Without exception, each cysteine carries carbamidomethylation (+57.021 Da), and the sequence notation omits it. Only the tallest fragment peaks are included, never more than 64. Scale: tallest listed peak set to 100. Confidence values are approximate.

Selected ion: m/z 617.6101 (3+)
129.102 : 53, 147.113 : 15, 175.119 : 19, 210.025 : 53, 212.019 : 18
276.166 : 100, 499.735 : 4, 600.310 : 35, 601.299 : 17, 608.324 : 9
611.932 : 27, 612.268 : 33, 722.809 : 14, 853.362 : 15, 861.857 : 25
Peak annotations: y1-H2O at 129.102, prec-NH3^3 M+1 at 612.268, prec-NH3^3 at 611.932, y14^2 at 861.857, y1 at 147.113, y6 at 853.362, b12^2 at 722.809, b9^2 at 499.735
Peptide call: KSDRHATSDWMEMEK
How sure: strong, 90%
Calculated mass: 1849.8087 Da
Intensity explained: 43%
Species: Pseudomonas putida
Observed mass: 1849.808 Da
Residues whose order the peaks leave open: S2-D9, W10-E12, M13-E14

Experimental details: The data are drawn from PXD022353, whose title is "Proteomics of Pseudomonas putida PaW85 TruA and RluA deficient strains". Species: Pseudomonas putida KT2440. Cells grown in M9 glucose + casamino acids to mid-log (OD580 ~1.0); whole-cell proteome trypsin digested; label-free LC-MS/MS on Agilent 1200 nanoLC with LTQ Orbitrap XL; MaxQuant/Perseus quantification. Sample conditions: strain: PaW85 (KT2440 isogenic); material: whole cells; genotype: truA deletion; medium: M9 glucose + casamino acids; time: mid-log phase. Protease: trypsin. Instrument used: LTQ Orbitrap XL.